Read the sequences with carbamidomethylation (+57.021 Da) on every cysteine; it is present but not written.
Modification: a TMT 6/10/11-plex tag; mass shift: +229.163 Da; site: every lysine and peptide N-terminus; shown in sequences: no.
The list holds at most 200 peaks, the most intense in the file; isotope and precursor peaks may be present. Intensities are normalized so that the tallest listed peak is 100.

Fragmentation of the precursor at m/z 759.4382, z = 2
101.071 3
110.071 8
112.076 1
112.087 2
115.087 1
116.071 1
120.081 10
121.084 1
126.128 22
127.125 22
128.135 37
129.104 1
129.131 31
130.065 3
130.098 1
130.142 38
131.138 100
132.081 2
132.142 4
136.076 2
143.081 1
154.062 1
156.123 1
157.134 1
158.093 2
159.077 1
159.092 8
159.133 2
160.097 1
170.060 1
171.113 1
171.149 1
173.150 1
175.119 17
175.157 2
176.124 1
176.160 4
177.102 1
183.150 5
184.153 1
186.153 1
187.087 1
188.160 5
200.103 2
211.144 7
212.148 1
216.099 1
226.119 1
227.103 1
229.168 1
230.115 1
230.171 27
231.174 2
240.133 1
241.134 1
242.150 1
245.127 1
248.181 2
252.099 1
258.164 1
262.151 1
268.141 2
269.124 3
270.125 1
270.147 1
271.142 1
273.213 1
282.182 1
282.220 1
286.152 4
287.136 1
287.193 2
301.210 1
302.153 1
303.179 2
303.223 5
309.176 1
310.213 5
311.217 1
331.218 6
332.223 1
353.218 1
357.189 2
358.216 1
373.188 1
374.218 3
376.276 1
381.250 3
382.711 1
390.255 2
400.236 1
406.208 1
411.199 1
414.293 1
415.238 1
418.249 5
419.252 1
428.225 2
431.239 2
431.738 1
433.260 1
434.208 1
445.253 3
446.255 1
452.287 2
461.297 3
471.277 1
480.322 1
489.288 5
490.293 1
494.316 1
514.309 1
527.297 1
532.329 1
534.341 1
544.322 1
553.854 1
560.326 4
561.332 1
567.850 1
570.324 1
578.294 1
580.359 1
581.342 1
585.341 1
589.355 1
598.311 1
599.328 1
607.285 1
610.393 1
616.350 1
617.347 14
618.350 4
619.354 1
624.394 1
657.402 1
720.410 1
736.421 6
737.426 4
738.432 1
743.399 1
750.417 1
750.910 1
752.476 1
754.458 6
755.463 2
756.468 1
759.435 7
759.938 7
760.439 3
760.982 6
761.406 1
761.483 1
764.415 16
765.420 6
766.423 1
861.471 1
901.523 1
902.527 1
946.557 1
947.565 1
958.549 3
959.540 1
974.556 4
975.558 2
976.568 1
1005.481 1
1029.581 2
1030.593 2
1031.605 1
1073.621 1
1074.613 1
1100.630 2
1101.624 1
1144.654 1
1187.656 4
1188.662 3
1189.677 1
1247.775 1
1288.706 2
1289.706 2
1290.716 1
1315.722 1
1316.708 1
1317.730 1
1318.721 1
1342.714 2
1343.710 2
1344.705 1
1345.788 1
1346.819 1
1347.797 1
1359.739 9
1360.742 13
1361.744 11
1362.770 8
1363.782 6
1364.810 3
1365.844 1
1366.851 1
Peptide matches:
1) TSAAGFPLVAAQR	near certain, 99%
PTMs: only the fixed ones; Formula: C65[13C]4H113N18[15N]O19; Calculated mass: 1516.8565 Da; Precursor error: +3.5 ppm; Backbone bonds with an ion: 12 of 12; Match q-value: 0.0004; From protein: Zinc finger CCCH-type antiviral protein 1 (Zc3hav1, Q3UPF5); Organism: Mus musculus; Precursor neutral mass: 1516.862 Da; Residues the ladder does not order: none
Assigned peaks: 131.138 (reporter ion), 130.142 (reporter ion), 128.135 (reporter ion), 129.131 (reporter ion), 230.171 (cleaved tag), 126.128 (reporter ion), 127.125 (reporter ion), 175.119 (y(1)), 764.415 (b(6)), 617.347 (b(5)), 120.081 (immonium F), 759.435 (precursor(2+)), 211.144 (int(PL)), 759.938 (precursor(2+) 13C), 736.421 (a(6)), 765.420 (b(6) 13C), 754.458 (y(7)), 331.218 (b(1)), 418.249 (b(2)), 303.223 (a(1)), 489.288 (b(3)), 183.150 (int(PL-CO)), 310.213 (int(PLV)), 1187.656 (y(12)), 737.426 (a(6) 13C), 560.326 (b(4)), 618.350 (b(5) 13C), 132.142 (reporter ion 13C), 286.152 (y(2)-NH3), 974.556 (b(8)), 381.250 (int(PLVA)), 461.297 (a(3)), 760.439 (precursor(2+) 13C2), 958.549 (y(9)), 445.253 (y(4)), 101.071 (immonium Q), 1188.662 (y(12) 13C), 374.218 (y(3)), 200.103 (int(AQ)), 1029.581 (y(10)), 112.087 (immonium R-NH3), 231.174 (cleaved tag 13C), 1100.630 (y(11)), 755.463 (y(7) 13C), 158.093 (y(1)-NH3), 975.558 (b(8) 13C), 1030.593 (y(10) 13C), 357.189 (y(3)-NH3), 390.255 (a(2)), 303.179 (y(2)), 428.225 (y(4)-NH3), 452.287 (int(PLVAA)), 544.322 (y(5)), 738.432 (a(6) 13C2), 1101.624 (y(11) 13C), 532.329 (a(4)), 115.087 (int(AA-CO)), 766.423 (b(6) 13C2), 490.293 (b(3) 13C), 159.077 (int(SA)), 901.523 (y(8)), 976.568 (b(8) 13C2), 302.153 (int(GFP)), 311.217 (int(PLV) 13C), 946.557 (a(8)), 212.148 (int(PL) 13C), 230.115 (int(SAA)), 171.113 (int(VA)), 332.223 (b(1) 13C), 176.124 (y(1) 13C), 400.236 (b(2)-H2O), 143.081 (int(AA)), 561.332 (b(4) 13C), 271.142 (int(AAQ)), 245.127 (int(FP)), 373.188 (int(AGFP)), 861.471 (b(7)), 589.355 (a(5)), 1073.621 (b(9)), 657.402 (y(6)), 419.252 (b(2) 13C), 184.153 (int(PL-CO) 13C), 121.084 (immonium F 13C), 415.238 (int(GFPL)), 527.297 (y(5)-NH3), 242.150 (int(VAA)), 619.354 (b(5) 13C2), 947.565 (a(8) 13C), 1144.654 (b(10)), 1031.605 (y(10) 13C2), 902.527 (y(8) 13C), 358.216 (int(FPL)), 446.255 (y(4) 13C), 287.136 (int(SAAG)), 756.468 (y(7) 13C2), 471.277 (b(3)-H2O)

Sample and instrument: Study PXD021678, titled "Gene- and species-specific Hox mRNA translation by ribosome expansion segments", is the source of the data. The sample material stems from Mus musculus. 4xS1m aptamer RNA affinity pulldown from cryomilled lysates, RNase A elution, reduction/alkylation, trypsin digestion, C18 desalting, TMT 6plex labelling; nano-UPLC C18 180 min gradient, Orbitrap Elite data-dependent top-15 HCD. Sample conditions: strain: C3H/10T1/2; material: cell lysate; extract: 4xS1m aptamer RNA pulldown, RNase A eluate. Digest: trypsin. Fragmentation was carried out by HCD, with LTQ Orbitrap Elite as the instrument.